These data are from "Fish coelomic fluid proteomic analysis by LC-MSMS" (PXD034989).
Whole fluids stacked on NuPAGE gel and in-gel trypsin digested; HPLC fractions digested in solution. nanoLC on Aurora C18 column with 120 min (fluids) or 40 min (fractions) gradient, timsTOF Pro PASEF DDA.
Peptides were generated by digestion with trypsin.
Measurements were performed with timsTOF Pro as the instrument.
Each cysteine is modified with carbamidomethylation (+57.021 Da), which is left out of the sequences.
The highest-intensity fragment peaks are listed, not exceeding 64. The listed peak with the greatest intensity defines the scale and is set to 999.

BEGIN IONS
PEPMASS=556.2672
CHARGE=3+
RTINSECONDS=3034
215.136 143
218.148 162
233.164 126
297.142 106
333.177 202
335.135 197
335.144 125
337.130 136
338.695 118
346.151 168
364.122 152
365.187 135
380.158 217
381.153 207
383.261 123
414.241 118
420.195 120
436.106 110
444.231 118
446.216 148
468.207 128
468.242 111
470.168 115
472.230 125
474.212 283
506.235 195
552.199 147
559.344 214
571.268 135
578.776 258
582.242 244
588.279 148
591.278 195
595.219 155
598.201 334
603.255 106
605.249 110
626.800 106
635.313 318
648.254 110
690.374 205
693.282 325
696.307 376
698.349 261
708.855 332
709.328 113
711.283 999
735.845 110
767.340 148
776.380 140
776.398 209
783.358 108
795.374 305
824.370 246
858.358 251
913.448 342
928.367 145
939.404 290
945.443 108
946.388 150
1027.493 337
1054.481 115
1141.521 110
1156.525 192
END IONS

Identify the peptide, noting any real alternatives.
#1 YSFIENHGCLIDAK - 0.99

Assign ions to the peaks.
913.448 is y8, 1027.493 is y9, 708.855 is y12²⁺, 635.313 is y11²⁺, 578.776 is y10²⁺, 380.158 is b3-H2O, 559.344 is y5, 776.398 is y7, 381.153 is internal ENH, 333.177 is y3, 1156.525 is y10, 218.148 is y2, 626.800 is y11-NH3²⁺

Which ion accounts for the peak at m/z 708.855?
You are looking at y12²⁺ at m/z 708.855, which corresponds to the last 12 residues (FIENHGCLIDAK), charge 2+.